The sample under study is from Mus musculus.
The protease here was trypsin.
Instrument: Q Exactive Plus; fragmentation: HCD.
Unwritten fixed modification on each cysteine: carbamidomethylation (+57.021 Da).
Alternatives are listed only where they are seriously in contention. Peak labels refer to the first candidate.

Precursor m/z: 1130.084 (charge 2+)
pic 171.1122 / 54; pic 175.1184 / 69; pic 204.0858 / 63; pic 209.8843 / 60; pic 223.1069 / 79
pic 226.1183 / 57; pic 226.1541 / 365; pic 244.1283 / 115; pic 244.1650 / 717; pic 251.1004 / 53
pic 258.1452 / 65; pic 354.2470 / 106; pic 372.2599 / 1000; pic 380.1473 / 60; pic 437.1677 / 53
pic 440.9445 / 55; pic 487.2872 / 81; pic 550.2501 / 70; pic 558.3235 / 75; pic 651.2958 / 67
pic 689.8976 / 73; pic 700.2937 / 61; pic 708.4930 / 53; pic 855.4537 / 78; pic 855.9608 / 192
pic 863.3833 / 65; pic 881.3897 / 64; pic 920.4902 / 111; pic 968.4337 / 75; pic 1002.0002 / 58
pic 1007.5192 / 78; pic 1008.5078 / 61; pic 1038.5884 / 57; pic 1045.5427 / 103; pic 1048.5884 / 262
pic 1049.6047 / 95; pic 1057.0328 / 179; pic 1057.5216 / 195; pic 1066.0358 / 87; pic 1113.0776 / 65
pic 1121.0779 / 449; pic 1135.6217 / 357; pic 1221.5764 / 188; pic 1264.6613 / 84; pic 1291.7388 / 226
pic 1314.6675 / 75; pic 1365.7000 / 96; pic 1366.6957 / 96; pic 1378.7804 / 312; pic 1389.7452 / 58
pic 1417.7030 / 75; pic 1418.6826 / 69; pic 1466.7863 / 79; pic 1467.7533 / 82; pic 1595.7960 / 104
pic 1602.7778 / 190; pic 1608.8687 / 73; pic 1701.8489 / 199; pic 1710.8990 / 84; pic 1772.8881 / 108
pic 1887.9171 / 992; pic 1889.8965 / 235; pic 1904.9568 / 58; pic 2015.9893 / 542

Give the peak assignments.
244.17 = y2, 372.26 = y3, 487.29 = y4, 558.32 = y5, 1038.59 = y10, 1291.74 = y12, 1378.78 = y13, 689.90 = y13²⁺, 1608.87 = y15, 855.45 = y16²⁺, 171.11 = b2, 258.15 = b3, 550.25 = b5, 651.30 = b6, 881.39 = b8, 968.43 = b9, 1221.58 = b11, 1417.70 = b13, 1602.78 = b15, 1701.85 = b16, 1772.89 = b17, 1887.92 = b18, 2015.99 = b19, 1008.51 = b19²⁺, 1057.03 = b20²⁺, 226.15 = y2-H2O, 354.25 = y3-H2O, 863.38 = b8-H2O, 1121.08 = p-H2O²⁺, 223.11 = internal SY-CO, 244.13 = internal DK, 251.10 = internal SY, 380.15 = internal SYE

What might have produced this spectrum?
GLSYETTESPRPVGQVADKPK 0.99

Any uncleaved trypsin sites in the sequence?
No missed sites.

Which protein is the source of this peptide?
Reticulon-1 (Rtn1, Q8K0T0), residues 365 to 385.